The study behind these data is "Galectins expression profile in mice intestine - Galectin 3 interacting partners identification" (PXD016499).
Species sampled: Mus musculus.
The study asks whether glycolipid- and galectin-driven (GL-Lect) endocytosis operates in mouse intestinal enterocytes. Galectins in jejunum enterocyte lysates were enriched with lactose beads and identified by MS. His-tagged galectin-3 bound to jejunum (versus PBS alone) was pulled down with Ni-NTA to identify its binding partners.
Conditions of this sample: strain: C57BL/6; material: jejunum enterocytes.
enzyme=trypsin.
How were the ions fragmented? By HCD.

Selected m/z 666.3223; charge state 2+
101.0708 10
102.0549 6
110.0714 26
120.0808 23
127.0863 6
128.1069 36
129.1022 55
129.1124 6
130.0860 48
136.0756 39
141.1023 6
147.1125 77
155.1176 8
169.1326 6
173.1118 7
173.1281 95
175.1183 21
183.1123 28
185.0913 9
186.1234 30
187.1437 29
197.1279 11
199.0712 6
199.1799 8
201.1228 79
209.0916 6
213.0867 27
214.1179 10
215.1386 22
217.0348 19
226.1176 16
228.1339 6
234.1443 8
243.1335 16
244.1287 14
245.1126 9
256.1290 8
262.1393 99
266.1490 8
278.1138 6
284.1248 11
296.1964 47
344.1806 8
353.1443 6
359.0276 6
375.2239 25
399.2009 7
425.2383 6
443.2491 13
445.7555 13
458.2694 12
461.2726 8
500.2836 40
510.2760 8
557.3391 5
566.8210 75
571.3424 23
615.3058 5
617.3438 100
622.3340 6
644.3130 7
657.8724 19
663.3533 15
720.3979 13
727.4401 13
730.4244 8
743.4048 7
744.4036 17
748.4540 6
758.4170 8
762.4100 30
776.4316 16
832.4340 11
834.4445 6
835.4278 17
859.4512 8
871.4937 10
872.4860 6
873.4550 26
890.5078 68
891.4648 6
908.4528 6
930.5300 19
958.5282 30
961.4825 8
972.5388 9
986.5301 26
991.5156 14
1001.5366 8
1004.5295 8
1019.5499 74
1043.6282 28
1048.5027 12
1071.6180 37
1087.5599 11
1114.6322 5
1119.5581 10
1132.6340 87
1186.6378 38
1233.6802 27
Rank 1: (+26.02)-EGASEEEINLSK (tentative)
Precursor neutral mass: 1330.630 Da
Ions assigned: y1 (147.1125) | y2 (234.1443) | y4 (461.2726) | y7 (832.4340) | y8 (961.4825) | y9 (1048.5027) | y10 (1119.5581) | b2 (213.0867) | b3 (284.1248) | y1-H2O (129.1022) | y1-NH3 (130.0860) | y5-NH3 (557.3391) | b4-H2O (353.1443) | a2 (185.0913) | a3 (256.1290) | imm E (102.0549)